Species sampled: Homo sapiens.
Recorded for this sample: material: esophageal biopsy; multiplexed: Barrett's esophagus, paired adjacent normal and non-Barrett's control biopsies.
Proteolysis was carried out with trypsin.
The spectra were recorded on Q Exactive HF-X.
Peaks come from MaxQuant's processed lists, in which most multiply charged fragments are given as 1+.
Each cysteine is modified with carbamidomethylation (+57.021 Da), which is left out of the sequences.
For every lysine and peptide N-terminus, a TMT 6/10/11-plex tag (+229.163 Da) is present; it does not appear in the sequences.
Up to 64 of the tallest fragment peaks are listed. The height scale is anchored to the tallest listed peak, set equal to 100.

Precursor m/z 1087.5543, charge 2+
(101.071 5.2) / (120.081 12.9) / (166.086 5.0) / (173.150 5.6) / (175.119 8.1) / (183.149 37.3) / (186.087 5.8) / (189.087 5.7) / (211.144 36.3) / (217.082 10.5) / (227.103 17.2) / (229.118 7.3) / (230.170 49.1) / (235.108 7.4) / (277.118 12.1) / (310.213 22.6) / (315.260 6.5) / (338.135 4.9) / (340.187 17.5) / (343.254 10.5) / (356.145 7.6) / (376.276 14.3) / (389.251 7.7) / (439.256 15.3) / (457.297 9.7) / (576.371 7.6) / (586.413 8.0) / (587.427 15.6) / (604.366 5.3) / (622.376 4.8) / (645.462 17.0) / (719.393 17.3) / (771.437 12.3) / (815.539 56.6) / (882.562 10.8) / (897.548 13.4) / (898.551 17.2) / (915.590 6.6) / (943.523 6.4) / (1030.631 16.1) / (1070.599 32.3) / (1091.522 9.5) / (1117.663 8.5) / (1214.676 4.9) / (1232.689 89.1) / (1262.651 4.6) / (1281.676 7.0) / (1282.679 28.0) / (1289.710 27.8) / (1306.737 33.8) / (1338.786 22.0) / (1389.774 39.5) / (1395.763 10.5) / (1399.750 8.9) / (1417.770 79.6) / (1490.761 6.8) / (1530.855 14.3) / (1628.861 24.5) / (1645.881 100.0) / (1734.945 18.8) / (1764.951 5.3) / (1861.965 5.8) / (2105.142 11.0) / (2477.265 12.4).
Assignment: KLDTNSDGQLDFSEF
ID confidence: very strong
Modifications: only the fixed ones | Calculated monoisotopic mass: 2173.0945 Da | Explained intensity: 53% | Protein match: Protein S100-A11 (S100A11, P31949) | Location: 66-80 | Taxon: Homo sapiens | Observed mass: 2173.094 Da | Cleavage: one end was not made by the enzyme | Stretches of unproven order: L2-D3, T4-N5, F12-E14
Ion assignments: 101.071 = immonium Q | 120.081 = immonium F | 166.086 = y1 | 186.087 = int GQ | 189.087 = int DT-CO | 217.082 = int DT | 229.118 = int LD | 230.170 = cleaved tag | 235.108 = int FS | 277.118 = y2-H2O | 587.427 = b1 | 815.539 = b3 | 1030.631 = b5 | 1117.663 = b6 | 1214.676 = b7-H2O | 1232.689 = b7 | 1289.710 = b8 | 1389.774 = a9 | 1399.750 = b9-H2O | 1417.770 = b9 | 1530.855 = b10 | 1628.861 = b11-NH3 | 1645.881 = b11 | 1861.965 = b13-H2O